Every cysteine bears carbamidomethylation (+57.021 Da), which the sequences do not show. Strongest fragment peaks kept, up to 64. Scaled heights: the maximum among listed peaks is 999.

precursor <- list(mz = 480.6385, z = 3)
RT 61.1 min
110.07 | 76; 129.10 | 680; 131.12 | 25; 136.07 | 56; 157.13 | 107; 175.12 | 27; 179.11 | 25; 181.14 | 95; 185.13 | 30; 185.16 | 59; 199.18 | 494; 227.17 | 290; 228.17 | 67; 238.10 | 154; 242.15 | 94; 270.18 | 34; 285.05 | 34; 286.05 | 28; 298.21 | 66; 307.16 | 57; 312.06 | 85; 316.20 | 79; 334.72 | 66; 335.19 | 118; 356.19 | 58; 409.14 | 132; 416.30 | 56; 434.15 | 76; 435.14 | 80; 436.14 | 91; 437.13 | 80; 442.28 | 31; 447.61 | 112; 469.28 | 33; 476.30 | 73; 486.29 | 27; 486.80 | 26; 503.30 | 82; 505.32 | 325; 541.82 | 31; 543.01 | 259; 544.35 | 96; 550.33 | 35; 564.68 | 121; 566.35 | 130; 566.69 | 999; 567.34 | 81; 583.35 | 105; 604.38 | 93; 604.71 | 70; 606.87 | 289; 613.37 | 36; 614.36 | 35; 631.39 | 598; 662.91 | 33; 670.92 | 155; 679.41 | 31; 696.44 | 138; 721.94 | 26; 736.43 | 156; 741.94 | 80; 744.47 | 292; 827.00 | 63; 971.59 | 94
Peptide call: VKLQNILSQLRK
P(correct): 0.99
Other possibilities: none
Modified residues: none | Chemical formula: C64H118N20O17 | Monoisotopic mass: 1438.8984 Da | Cleavages seen: 9 of 11 | From protein: Chromodomain-helicase-DNA-binding protein 1-like (CHD1L, Q86WJ1) | Protein positions: 309-320 | Species: Homo sapiens | Observed mass: 1438.894 Da | Stretches of unproven order: L10-K12
Peak labels:
mz,ion
129.10,y1-H2O
631.39,y5
744.47,y6
606.87,y10++
670.92,y11++
696.44,b6
447.61,y11+++
583.35,b5
544.35,y4
971.59,y8
316.20,y5++
228.17,b2
356.19,int LQN
416.30,y3
613.37,y5-H2O
550.33,y9++
614.36,y5-NH3
469.28,int LQNI
541.82,y9-NH3++
679.41,b6-NH3

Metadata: Species sampled: Homo sapiens. Sample details: extract: whole proteome; method: triplex SILAC (light/medium/heavy), basic reversed-phase fractionation, Q Exactive; silac mix: light lenalidomide 1 uM, medium lenalidomide 10 uM, heavy DMSO; fraction: 24. The digesting enzyme was trypsin. Acquired with HCD fragmentation.